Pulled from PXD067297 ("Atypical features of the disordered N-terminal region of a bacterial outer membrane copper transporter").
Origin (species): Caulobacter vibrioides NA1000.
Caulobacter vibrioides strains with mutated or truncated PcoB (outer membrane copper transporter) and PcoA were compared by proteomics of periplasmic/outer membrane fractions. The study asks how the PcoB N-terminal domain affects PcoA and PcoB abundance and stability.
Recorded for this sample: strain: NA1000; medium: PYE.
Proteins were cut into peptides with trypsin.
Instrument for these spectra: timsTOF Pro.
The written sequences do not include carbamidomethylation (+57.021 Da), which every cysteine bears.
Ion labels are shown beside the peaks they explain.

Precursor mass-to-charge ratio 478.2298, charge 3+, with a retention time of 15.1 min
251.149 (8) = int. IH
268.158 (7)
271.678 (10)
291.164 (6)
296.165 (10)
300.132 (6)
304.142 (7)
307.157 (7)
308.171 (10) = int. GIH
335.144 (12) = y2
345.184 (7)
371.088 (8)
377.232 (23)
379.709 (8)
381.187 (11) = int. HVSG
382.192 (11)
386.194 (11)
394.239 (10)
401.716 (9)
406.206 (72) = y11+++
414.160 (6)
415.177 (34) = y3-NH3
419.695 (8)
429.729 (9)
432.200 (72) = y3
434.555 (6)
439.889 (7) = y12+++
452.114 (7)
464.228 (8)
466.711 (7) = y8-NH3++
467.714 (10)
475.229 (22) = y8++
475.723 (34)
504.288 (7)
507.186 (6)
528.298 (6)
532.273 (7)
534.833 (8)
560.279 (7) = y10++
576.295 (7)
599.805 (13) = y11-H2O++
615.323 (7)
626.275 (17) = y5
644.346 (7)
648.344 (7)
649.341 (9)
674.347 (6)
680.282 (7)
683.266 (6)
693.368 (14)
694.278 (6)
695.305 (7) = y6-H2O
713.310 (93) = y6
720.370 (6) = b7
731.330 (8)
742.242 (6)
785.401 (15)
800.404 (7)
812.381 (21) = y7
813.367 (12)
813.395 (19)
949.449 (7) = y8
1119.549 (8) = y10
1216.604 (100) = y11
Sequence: DTPGIHVSGHPCR
Reliability: confident
Molecular formula: C59H93N21O19S
Monoisotopic mass: 1431.6677 Da
Bond coverage: 9 of 12
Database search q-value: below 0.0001
Protein match: Metal-dependent hydrolase (CCNA_02012, A0A0H3C8R5)
Species: Caulobacter vibrioides
Order taken from the database: G4-I5, G9-H10, C12-R13